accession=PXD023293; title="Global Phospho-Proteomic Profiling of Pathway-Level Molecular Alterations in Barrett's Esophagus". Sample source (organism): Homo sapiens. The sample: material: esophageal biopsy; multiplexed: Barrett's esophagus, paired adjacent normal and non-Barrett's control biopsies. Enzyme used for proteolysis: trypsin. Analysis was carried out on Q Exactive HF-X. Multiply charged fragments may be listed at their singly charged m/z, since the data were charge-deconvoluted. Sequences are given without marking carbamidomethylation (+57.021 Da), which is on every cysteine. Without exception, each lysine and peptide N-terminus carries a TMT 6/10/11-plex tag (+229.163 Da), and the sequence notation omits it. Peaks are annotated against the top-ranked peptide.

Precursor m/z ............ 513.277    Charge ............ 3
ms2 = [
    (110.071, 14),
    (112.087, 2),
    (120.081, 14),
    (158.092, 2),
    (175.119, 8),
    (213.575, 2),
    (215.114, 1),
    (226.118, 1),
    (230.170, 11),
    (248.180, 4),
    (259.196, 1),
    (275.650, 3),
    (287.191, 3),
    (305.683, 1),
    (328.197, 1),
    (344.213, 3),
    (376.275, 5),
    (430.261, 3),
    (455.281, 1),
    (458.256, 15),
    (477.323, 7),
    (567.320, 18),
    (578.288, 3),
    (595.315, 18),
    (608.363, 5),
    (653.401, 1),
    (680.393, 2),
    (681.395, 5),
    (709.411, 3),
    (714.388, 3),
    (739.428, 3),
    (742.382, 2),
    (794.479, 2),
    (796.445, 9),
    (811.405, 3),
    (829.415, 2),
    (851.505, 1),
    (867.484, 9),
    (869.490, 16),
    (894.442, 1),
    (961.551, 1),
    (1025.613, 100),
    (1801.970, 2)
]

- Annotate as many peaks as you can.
  376.275 is y1, 477.323 is y2, 608.363 is y3, 709.411 is y4, 796.445 is y5, 344.213 is b1, 458.256 is b2, 595.315 is b3, 742.382 is b4, 829.415 is b5, 578.288 is b3-17, 811.405 is b5-18, 430.261 is a2, 567.320 is a3, 714.388 is a4, 110.071 is imm H, 120.081 is imm F, 230.170 is whole tag

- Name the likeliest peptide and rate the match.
    NNHFSTMTK	0.99

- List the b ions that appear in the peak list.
  b1, b2, b3, b4 and b5.

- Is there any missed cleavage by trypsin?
  No, none.